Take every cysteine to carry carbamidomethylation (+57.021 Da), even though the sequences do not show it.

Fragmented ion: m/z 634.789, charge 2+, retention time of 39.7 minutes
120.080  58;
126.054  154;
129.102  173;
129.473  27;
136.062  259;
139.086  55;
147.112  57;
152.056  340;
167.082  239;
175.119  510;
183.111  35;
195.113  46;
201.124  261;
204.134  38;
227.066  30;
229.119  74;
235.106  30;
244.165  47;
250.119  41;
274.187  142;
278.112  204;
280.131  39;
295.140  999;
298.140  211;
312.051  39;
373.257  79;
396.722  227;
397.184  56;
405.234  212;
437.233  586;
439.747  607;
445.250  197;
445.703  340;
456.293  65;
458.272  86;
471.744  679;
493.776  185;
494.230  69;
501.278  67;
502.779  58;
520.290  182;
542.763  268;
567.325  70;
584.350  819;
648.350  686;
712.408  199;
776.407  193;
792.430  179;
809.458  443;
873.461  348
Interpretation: DLS(+79.97)PQQM(+15.99)VVR [0.99]
Formula: C49H86N15O20PS
Share of listed intensity explained: 52%
Cleavages seen: 8 of 9
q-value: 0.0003
Protein match: Histidine--tRNA ligase, mitochondrial (Hars2, Q99KK9)
Residues: 64-73
Organism: Mus musculus
Neutral mass: 1267.563 Da
Order not fixed by the main ion series: D1-L2
Assigned peaks: 175.119 [y1], 201.124 [a2], 229.119 [b2], 274.187 [y2], 298.140 [b3-H3PO4], 373.257 [y3], 405.234 [y7-CH4SO++], 437.233 [y7++], 456.293 [y4-CH4SO], 471.744 [y8-H3PO4++], 520.290 [y4], 584.350 [y5-CH4SO], 648.350 [y5], 712.408 [y6-CH4SO], 776.407 [y6], 809.458 [y7-CH4SO], 873.461 [y7]

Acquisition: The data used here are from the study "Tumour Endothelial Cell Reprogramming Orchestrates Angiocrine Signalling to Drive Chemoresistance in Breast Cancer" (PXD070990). The material is from Mus musculus. Sample conditions: strain: MMTV-PyMT tumour-derived cancer cells; material: cultured tumour epithelial cells; time: 2 days; extract: phosphopeptides (TiO2 enrichment). enzyme=trypsin. Which instrument? Q Exactive.